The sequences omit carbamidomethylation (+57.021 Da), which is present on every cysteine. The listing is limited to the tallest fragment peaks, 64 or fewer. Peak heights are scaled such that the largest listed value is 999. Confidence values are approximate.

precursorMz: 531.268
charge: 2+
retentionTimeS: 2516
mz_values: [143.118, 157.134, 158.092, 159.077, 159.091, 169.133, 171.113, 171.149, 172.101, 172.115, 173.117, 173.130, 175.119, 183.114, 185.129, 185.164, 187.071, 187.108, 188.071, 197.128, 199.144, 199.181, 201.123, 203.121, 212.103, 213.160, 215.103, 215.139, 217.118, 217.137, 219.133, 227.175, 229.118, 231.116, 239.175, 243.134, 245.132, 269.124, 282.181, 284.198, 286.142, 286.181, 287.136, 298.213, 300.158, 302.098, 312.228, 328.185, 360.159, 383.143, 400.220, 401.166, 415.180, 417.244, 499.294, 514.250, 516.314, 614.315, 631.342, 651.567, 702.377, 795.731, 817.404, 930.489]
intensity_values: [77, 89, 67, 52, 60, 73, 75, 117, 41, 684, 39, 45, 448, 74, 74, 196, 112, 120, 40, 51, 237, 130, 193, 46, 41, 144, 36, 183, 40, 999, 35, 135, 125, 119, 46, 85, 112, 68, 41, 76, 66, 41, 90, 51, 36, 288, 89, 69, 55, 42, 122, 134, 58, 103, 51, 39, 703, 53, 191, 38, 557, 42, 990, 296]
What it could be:
  MLDADVLER, probability 0.99
Monoisotopic mass: 1060.5223 Da
Explained intensity: 69%
Cleavages seen: 7 of 8
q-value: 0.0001
Source protein: Multifunctional tryptophan biosynthesis protein (MMYC01_204301, A0A175W6V1)
Protein's organism: Madurella mycetomatis
Measured neutral mass: 1060.521 Da
Explained peaks: 158.09: y(1)-NH3; 159.08: int DA-CO; 175.12: y(1); 185.16: int VL-CO; 187.07: int DA; 187.11: int DV-CO; 201.12: int LD-CO; 213.16: int VL; 215.10: int DV; 215.14: int LE-CO; 217.14: a(2); 229.12: int LD; 243.13: int LE; 245.13: b(2); 286.14: int ADV; 287.14: y(2)-NH3; 302.10: int DAD; 328.19: int DVL; 360.16: b(3); 400.22: y(3)-NH3; 401.17: int DADV; 415.18: int LDAD; 417.24: y(3); 516.31: y(4); 614.32: y(5)-NH3; 631.34: y(5); 702.38: y(6); 817.40: y(7); 930.49: y(8)

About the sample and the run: The specimen is from Madurella mycetomatis. Conditions of this sample: strain: MM55; material: mycelia; treatment: iron limitation; time: 7 days; medium: iron-deplete yeast nitrogen base with glucose and glutamine, pH 6.5; extract: SDS lysate, FASP tryptic digest. Digestion was done with trypsin. The instrument in this experiment was Q Exactive; ions were fragmented by HCD.